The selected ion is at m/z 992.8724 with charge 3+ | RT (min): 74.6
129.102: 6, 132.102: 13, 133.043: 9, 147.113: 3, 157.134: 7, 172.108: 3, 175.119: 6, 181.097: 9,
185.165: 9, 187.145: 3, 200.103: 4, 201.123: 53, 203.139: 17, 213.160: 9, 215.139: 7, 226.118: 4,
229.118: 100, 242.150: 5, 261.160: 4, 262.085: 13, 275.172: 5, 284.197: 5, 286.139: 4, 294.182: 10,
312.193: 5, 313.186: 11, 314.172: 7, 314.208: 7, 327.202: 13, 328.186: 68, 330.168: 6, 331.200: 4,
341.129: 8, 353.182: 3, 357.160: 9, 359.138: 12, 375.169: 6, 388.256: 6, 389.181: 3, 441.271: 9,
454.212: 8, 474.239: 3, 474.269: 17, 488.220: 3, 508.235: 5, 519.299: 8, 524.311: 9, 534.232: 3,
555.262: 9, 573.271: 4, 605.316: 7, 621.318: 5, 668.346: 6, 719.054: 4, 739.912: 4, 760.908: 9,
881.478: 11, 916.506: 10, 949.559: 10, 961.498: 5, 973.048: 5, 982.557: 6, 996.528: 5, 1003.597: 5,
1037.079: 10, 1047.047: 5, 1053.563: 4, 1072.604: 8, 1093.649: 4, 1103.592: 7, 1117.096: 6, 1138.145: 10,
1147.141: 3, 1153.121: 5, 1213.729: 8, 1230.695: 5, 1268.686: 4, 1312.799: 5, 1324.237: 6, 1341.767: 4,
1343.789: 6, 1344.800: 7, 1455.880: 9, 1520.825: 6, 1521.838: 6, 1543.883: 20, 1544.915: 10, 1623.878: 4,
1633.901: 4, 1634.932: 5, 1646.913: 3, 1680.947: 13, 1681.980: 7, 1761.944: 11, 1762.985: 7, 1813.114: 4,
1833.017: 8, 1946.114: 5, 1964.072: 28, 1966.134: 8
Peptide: DLVLTC(+57.02)PTLPWHSLILRPQYEIQAI - 0.99
Mods: carbamidomethylation on C6; Calculated mass: 2975.5943 Da; Precursor error: +0.4 ppm; Matched intensity: 59%; Precursor neutral mass: 2975.595 Da
Peak labels:
- 132.10: y1
- 203.14: y2
- 331.20: y3
- 961.50: y8
- 1230.70: y10
- 1343.79: y11
- 1543.88: y13
- 1680.95: y14
- 1964.07: y16
- 982.56: y16²⁺
- 1138.15: y19²⁺
- 1268.69: y21²⁺
- 229.12: b2
- 328.19: b3
- 441.27: b4
- 313.19: y3-H2O
- 314.17: y3-NH3
- 524.31: b5-H2O
- 201.12: a2
- 172.11: int QA-CO
- 185.17: int LV-CO
- 187.15: int LT-CO
- 200.10: int QA
- 213.16: int LV
- 215.14: int LT
- 226.12: int PQ
- 242.15: int IQ
- 262.09: int TC(+57.02)
- 294.18: int PTL-H2O
- 312.19: int PTL
- 314.21: int VLT
- 341.13: int TC(+57.02)P-H2O
- 357.16: int LTC(+57.02)-H2O
- 359.14: int TC(+57.02)P
- 375.17: int LTC(+57.02)
- 389.18: int PQY
- 474.24: int VLTC(+57.02)
- 508.24: int PWHS
- 621.32: int PWHSL
- 133.04: Imm-C(cam)
- 1344.80: y11 M+1

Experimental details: Sample species: Homo sapiens. Recorded for this sample: clinical group: histologically normal; time: adult; material: monocytes; extract: basic reversed-phase peptide fractionation; method: basic reversed-phase fractionation, LTQ Orbitrap Elite; fraction: 06. Fragmentation by HCD.